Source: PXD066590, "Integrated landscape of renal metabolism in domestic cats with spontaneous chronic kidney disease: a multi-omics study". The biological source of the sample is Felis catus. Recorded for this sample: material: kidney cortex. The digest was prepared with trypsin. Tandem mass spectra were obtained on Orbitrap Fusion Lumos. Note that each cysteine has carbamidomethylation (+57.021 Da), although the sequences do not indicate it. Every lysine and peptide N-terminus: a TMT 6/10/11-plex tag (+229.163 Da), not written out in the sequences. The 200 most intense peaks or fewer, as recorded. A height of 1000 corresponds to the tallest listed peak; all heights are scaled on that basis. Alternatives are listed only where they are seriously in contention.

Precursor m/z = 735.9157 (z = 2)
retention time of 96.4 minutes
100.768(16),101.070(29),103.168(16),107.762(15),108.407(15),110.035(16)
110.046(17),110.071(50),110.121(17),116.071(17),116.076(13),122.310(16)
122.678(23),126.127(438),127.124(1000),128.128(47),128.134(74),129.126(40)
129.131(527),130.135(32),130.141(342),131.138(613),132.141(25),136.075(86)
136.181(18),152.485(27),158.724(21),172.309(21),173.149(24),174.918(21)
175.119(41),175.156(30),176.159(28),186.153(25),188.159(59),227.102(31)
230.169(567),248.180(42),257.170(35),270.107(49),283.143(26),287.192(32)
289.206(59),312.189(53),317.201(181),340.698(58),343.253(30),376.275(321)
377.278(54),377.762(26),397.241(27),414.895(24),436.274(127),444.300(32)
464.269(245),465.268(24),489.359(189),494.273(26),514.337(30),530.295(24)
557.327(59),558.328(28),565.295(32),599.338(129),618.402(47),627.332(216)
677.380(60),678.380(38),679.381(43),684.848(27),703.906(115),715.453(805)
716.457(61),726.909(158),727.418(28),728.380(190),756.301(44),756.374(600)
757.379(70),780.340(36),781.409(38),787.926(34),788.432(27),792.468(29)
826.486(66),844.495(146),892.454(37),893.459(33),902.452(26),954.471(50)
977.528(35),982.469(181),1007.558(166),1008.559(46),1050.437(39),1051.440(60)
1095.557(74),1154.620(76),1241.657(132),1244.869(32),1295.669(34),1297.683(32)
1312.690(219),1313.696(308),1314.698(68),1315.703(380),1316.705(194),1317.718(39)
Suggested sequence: SFYEPELK
Confidence: secure, 99%
Lower-ranked matches: n/a
Chemical formula: C64[13C]8H109N11[15N]2O19 | Theoretical neutral mass: 1469.8172 Da | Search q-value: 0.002 | Protein match: Xanthine dehydrogenase/oxidase (XDH, Q9MYW6) | Protein positions: 705-712 | Taxon: Felis catus | Neutral mass: 1469.817 Da | Order taken from the database: none
Ions assigned: 376.275 y1, 489.359 y2, 618.402 y3, 715.453 y4, 844.495 y5, 1007.558 y6, 1154.620 y7, 317.201 b1, 464.269 b2, 627.332 b3, 756.374 b4, 982.469 b6, 1095.557 b7, 826.486 y5-18, 289.206 a1, 436.274 a2, 599.338 a3, 728.380 a4, 954.471 a6, 726.909 prec-18^2+, 227.102 internal EP, 136.075 imm Y, 230.169 cleaved tag, 126.127 reporter ion, 127.124 reporter ion, 128.128 reporter ion, 128.134 reporter ion, 129.126 reporter ion, 129.131 reporter ion, 130.135 reporter ion, 130.141 reporter ion, 131.138 reporter ion, 132.141 reporter ion M+1, 377.278 y1 M+1, 465.268 b2 M+1, 716.457 y4 M+1, 757.379 b4 M+1, 1008.559 y6 M+1